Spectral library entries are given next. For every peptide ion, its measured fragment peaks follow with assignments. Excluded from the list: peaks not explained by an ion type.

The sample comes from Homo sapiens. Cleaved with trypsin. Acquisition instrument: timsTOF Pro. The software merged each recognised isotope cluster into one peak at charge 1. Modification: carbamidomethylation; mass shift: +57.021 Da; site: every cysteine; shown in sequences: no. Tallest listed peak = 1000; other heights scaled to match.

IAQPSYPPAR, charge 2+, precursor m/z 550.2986
(787.413 | 1000) [y7]
(440.263 | 279) [y4]
(690.357 | 242) [y6]
(897.462 | 206) [y8-H2O]
(770.392 | 66) [y7-NH3]
(603.329 | 44) [y5]
(326.178 | 43) [y3-NH3]
(769.397 | 43) [y7-H2O]
(915.467 | 37) [y8]
How sure: 0.99

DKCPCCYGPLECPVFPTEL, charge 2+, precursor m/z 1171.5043
(459.246 | 1000) [y4]
(606.314 | 737) [y5]
(802.432 | 334) [y7]
(1883.764 | 282) [b15]
(868.836 | 126) [b14++]
(962.472 | 90) [y8]
(984.341 | 87) [b7]
(1041.450 | 83) [b17++]
(328.152 | 76) [internal PTE]
(1096.951 | 73) [b18-H2O++]
(821.272 | 70) [b6]
(1540.568 | 50) [b12]
(404.155 | 50) [b3]
(588.307 | 50) [y5-H2O]
(1105.972 | 44) [b18++]
How sure: 0.99